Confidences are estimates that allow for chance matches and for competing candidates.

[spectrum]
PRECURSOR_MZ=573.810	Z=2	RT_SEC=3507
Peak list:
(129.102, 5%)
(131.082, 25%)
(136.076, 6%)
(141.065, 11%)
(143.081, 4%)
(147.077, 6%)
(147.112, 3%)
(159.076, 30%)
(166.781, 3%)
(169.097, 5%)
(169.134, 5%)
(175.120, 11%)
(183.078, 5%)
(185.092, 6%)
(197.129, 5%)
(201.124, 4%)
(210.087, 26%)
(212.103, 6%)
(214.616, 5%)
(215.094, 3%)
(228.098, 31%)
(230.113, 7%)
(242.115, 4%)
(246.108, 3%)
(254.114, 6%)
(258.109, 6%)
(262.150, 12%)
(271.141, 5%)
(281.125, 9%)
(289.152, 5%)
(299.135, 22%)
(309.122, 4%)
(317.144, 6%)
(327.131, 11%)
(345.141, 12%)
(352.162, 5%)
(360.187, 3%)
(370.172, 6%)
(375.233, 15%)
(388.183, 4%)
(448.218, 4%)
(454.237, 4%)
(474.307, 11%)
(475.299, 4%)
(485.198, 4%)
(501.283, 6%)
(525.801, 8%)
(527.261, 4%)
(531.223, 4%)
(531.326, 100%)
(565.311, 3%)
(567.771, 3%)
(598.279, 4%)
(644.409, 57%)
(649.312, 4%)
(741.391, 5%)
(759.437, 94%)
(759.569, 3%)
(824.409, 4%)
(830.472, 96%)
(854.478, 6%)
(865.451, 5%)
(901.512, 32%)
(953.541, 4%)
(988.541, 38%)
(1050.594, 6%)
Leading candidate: GTSAADIGVLSR, probability 99%
Mods: none | Calculated mass: 1145.6041 Da | Intensity explained: 76% | Cleavages seen: 10 of 11 | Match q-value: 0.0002
Assigned peaks: 131.082: a2, 141.065: b2-H2O, 143.081: AA internal, 159.076: b2, 175.120: y1, 201.124: LS internal, 212.103: SAA-H2O internal, 228.098: b3-H2O, 230.113: SAA internal, 246.108: b3, 258.109: AAD internal, 262.150: y2, 289.152: a4, 299.135: b4-H2O, 317.144: b4, 345.141: SAAD internal, 360.187: a5, 370.172: b5-H2O, 375.233: y3, 388.183: b5, 474.307: y4, 485.198: b6-H2O, 531.326: y5, 598.279: b7-H2O, 644.409: y6, 759.437: y7, 830.472: y8, 901.512: y9, 988.541: y10

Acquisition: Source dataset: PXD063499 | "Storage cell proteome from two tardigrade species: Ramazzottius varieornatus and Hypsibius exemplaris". The study's record names Ramazzottius varieornatus and Hypsibius exemplaris. Storage cells from 100 starved adults per replicate isolated in HBSS, filtered (35 µm), processed with iST kit (lysis, trypsin digestion); nanoLC C18 120 min gradient, Orbitrap Exploris 480 with FAIMS (CV -45/-60), DDA HCD. Conditions of this sample: material: storage cells; treatment: starved 48 h. The protein sample was treated with trypsin for digestion. MS/MS on Orbitrap Exploris 480, fragmentation by HCD.